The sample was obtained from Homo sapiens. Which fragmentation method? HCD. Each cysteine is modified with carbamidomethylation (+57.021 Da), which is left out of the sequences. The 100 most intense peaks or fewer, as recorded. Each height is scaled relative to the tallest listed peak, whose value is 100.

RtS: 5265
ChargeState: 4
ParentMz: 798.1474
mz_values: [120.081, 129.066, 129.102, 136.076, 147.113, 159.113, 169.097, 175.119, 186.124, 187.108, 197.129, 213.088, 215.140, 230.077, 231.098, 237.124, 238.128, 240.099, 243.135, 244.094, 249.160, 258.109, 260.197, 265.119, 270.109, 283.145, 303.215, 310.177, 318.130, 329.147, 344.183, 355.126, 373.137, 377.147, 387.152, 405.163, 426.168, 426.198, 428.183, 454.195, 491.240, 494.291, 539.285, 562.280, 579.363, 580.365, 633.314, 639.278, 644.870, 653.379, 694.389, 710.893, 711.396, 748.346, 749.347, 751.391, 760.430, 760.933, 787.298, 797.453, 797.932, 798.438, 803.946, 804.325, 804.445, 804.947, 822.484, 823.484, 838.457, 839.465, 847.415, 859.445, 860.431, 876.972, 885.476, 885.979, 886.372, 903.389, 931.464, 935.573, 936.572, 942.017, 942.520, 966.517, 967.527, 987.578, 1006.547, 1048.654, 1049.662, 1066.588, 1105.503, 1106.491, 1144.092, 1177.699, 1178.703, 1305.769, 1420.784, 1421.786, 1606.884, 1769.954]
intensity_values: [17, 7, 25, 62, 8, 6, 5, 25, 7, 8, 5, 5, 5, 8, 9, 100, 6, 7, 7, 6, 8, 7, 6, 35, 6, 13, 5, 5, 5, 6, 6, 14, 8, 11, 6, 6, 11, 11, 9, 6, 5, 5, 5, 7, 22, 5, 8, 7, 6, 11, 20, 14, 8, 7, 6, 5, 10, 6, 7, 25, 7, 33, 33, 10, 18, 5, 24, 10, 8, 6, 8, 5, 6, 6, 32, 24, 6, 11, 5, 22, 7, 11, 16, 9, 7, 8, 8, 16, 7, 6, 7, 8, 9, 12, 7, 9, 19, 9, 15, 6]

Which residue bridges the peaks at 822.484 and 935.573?
The step is 113.089; leucine or isoleucine (L/I) has residue mass 113.084 and matches it.

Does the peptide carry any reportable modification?
No reportable modification.

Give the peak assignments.
175.12 y(1) +R, 303.22 y(2) +K, 579.36 y(4) +YI, 694.39 y(5) +D, 822.48 y(6) +K, 935.57 y(7) +L, 1048.65 y(8) +L, 1177.70 y(9) +E, 1305.77 y(10) +Q, 653.38 y(10)²⁺, 1420.78 y(11) +D, 710.89 y(11)²⁺, 760.43 y(12)²⁺ +V, 1606.88 y(13) +S, 803.95 y(13)²⁺, 1769.95 y(14) +Y, 885.48 y(14)²⁺, 942.02 y(15)²⁺ +L, 1006.55 y(16)²⁺ +E, 1144.09 y(19)²⁺ +SST, 265.12 b(2) +TY, 428.18 b(3) +Y, 804.33 b(6) +FDN, 903.39 b(7) +V, 644.87 y(10)-NH3²⁺, 876.97 y(14)-NH3²⁺, 787.30 b(6)-NH3, 886.37 b(7)-NH3, 237.12 a(2), 159.11 VS-CO internal, 169.10 VS-H2O internal, 187.11 VS internal, 213.09 TE-H2O internal, 215.14 EL-CO internal, 230.08 DN internal, 231.10 TE internal, 240.10 QE-H2O internal, 243.14 EL internal, 244.09 DQ internal, 258.11 QE internal, 318.13 STE internal, 329.15 DNV internal, 344.18 TEL internal, 355.13 DQE-H2O internal, 373.14 DQE internal, 377.15 FDN internal, 405.16 SSTE internal, 426.17 YFD internal, 120.08 immonium F, 136.08 immonium Y, 238.13 a(2) 13C, 580.37 y(4) 13C, 711.40 y(11)²⁺ 13C, 760.93 y(12)²⁺ 13C, 804.45 y(13)²⁺ 13C, 804.95 y(13)²⁺ 13C2, 823.48 y(6) 13C, 885.98 y(14)²⁺ 13C, 936.57 y(7) 13C, 942.52 y(15)²⁺ 13C, 1049.66 y(8) 13C, 1178.70 y(9) 13C, 1421.79 y(11) 13C

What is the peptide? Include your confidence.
{"TYYFDNVSSTELYSVDQELLKDYIKR": "99%"}

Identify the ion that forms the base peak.
Peak m/z 237.124 -> a(2): the first 2 residues (TY), charge 1+, minus CO.

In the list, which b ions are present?
b2, b3, b6 and b7.

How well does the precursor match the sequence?
Calc. m/z 798.1461, error +1.6 ppm.

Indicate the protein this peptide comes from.
La-related protein 1 (LARP1, Q6PKG0), residues 384 to 409.